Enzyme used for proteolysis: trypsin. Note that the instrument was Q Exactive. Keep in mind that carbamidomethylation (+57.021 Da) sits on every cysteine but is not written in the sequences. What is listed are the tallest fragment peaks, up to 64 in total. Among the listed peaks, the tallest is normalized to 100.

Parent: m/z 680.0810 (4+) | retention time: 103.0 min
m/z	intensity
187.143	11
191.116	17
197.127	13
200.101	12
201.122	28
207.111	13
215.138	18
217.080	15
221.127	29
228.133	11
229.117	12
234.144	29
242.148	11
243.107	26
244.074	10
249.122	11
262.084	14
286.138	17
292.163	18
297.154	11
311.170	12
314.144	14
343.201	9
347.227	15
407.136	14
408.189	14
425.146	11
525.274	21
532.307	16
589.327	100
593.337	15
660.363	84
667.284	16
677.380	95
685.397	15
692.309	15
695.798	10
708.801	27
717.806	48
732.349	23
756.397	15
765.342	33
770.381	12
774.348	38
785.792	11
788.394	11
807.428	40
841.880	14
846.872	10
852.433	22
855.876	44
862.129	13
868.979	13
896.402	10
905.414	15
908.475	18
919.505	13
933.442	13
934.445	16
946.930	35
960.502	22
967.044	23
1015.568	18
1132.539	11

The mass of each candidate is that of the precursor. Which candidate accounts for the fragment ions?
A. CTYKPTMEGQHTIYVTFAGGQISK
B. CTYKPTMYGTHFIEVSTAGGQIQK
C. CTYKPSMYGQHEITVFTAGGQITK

Answer: A
Number of matched b and y ions: 14 for A, 2 for B and 2 for C.

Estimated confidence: high, 99%
What each peak is: y6 589.327, y7 660.363, b12(2+) 717.806, b14(2+) 855.876, y8 807.428, b13(2+) 774.348, b16-H2O(2+) 946.930, b13-H2O(2+) 765.342, TF-CO internal 221.127, y2 234.144, VT internal 201.122, b12-H2O(2+) 708.801, GGQ internal 243.107, YK internal 292.163, TI internal 215.138, y9 908.475, y5 532.307, b11(2+) 667.284, y3 347.227, b15(2+) 905.414, b2 262.084, AGGQ internal 314.144, b3-H2O 407.136, TI-H2O internal 197.127, b3 425.146, TF internal 249.122, QI internal 242.148, TI-CO internal 187.143, b2-H2O 244.074, b15-H2O(2+) 896.402, b14-H2O(2+) 846.872